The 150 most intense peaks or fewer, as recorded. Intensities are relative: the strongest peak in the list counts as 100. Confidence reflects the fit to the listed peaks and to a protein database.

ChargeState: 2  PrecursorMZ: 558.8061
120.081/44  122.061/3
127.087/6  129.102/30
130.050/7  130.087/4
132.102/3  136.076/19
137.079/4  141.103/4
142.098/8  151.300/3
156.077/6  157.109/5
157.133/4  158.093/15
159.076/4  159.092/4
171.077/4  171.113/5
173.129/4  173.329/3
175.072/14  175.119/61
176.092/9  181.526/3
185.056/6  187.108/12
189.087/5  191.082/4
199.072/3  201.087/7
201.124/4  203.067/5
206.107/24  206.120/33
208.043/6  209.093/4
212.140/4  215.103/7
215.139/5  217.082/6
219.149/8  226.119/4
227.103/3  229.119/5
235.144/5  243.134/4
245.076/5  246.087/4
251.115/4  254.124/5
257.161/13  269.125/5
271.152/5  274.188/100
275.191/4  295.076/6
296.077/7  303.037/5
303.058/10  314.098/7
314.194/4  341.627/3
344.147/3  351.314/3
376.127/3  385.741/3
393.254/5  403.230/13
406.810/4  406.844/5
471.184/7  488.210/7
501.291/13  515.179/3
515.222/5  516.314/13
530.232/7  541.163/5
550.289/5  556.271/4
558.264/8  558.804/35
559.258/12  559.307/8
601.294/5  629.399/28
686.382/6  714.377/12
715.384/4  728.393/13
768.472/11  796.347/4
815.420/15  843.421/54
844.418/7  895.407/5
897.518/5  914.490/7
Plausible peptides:
1. DSERLLEVR, probability 99%
Modified residues: none
Matched intensity: 51%
Bonds covered: 8 of 8
Neutral mass: 1115.598 Da
Residues whose order the peaks leave open: none
Peaks accounted for:
157.11 y1-H2O+
158.09 y1-NH3+
175.07 a2+
175.12 y1+
185.06 b2-H2O+
189.09 SE-CO internal
199.07 SE-H2O internal
201.12 EV-CO internal
203.07 b2+
215.14 LE-CO internal
217.08 SE internal
229.12 EV internal
243.13 LE internal
257.16 y2-NH3+
274.19 y2+
275.19 y2+ isotope
314.10 b3-H2O+
393.25 y6++
403.23 y3+
471.18 b4-NH3+
488.21 b4+
501.29 y8++
516.31 y4+
550.29 precursor-NH3++
558.80 precursor++
559.31 precursor++ isotope
601.29 b5+
629.40 y5+
686.38 a6+
714.38 b6+
715.38 b6+ isotope
768.47 y6-NH3+
843.42 b7+
844.42 b7+ isotope
897.52 y7-NH3+

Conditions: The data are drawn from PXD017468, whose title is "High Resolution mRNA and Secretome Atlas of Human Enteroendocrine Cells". Sample organism: Homo sapiens. Recorded for this sample: material: organoid conditioned medium; treatment: forskolin; dose: 10 µM; time: 24 h secretion after 5 days differentiation; extract: 10 kDa filtrate, endogenous peptides. Digestion was done with trypsin. Which instrument and fragmentation? Q Exactive HF and HCD.